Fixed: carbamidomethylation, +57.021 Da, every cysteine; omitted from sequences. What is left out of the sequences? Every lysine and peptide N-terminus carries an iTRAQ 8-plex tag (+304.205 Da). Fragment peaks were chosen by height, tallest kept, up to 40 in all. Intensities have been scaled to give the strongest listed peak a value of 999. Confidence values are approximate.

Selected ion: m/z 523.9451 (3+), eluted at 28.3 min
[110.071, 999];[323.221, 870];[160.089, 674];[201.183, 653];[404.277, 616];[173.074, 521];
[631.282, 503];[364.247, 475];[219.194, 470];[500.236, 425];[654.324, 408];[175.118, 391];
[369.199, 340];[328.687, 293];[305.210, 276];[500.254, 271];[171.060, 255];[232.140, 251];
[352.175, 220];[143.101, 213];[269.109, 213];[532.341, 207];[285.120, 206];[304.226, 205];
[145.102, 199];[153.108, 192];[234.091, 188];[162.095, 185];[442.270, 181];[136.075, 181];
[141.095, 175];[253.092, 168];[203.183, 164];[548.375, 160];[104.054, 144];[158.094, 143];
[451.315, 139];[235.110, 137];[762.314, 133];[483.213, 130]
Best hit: VHDFIAYSSAR
Est. probability: 0.90
PTMs: only the fixed ones | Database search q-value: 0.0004 | Precursor neutral mass: 1568.813 Da | Stretches of unproven order: H2-D3, F4-I5, A6-A10
Ions assigned: 110.071 is immonium H, 136.075 is immonium Y, 158.094 is y1-NH3, 175.118 is y1, 305.210 is intact tag, 328.687 is b3++, 404.277 is b1, 654.324 is y6

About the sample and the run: Taxonomy: Mus musculus. Sample conditions: material: cultured fibroblast cells; time: 24 h treatment; medium: DMEM with 10% fetal bovine serum; mixed in run: normal NIH-3T3 and Ras-transformed NIH-3T3 cells treated with vehicle (DMSO), geldanamycin, PU-H71 or pochoxime A. The digestion used trypsin. The instrument was TripleTOF 5600.